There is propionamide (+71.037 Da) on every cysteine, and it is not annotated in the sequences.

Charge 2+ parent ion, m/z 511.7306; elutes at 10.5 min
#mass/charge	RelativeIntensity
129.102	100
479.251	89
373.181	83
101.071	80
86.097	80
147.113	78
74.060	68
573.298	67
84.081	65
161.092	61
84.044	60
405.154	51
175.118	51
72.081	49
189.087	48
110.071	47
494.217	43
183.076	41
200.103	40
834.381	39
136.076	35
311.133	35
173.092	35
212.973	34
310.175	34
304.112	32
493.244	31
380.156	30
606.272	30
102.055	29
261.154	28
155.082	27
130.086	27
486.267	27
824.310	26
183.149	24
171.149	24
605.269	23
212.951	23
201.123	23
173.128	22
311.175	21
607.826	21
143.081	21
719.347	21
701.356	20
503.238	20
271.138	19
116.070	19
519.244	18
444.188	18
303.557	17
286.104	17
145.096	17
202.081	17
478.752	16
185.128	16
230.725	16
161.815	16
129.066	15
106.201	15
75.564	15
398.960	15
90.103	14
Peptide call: TSDLSEENK - 90%
Modifications: none; Formula: C40H67N11O20; Monoisotopic mass: 1021.4564 Da; Bond coverage: 6 of 8; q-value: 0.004; Protein: RALBP1 associated Eps domain containing 1 (REPS1, F6Q4T4); Protein positions: 488-496; Species: Bos taurus; Measured neutral mass: 1021.447 Da
Peak assignments: 74.060: a(1), 84.044: E-H2O immonium, 84.081: K-NH3 immonium, 86.097: L/I immonium, 102.055: E immonium, 129.102: y(1)-H2O, 130.086: y(1)-NH3, 147.113: y(1), 161.092: a(2), 189.087: b(2), 261.154: y(2), 286.104: b(3)-H2O, 304.112: b(3), 519.244: y(4), 606.272: y(5), 701.356: y(6)-H2O, 719.347: y(6), 834.381: y(7)

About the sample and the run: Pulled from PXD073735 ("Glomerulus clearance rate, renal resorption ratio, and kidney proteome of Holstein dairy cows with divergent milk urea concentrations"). Sample source (organism): Bos taurus. Sample details: strain: German Holstein; material: kidney cortex and medulla; medium: total mixed ration, 15% crude protein. The peptides come from proteins digested with trypsin. Which instrument? Q Exactive HF.